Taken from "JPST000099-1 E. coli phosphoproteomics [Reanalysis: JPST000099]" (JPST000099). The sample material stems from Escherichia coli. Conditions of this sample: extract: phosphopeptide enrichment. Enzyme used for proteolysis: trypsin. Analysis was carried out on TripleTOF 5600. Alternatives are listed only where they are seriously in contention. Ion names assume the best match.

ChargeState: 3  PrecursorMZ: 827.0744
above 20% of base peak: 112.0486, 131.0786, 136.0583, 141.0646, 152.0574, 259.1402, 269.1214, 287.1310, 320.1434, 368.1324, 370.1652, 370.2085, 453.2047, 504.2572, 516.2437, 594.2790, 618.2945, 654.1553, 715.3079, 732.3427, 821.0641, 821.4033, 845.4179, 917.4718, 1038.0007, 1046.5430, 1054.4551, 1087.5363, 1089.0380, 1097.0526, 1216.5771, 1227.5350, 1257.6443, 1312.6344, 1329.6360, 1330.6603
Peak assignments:
504.2572 → y4
618.2945 → y5
732.3427 → y6
845.4179 → y7
1087.5363 → y9
1216.5771 → y10
1329.6360 → y11
1046.5430 → y17++
1097.0526 → y18++
287.1310 → b2
516.2437 → b4
1089.0380 → b18++
715.3079 → y6-NH3
1312.6344 → y11-NH3
1038.0007 → y17-NH3++
269.1214 → b2-H2O
370.1652 → b3-H2O
259.1402 → a2
821.0641 → prec-H2O+++
821.4033 → prec-NH3+++
370.2085 → internal QLQ
Peptide candidates:
- [+57.0215]-TQTQLQQQHLENQINNNSQR, probability 0.70
Observed mass: 2478.201 Da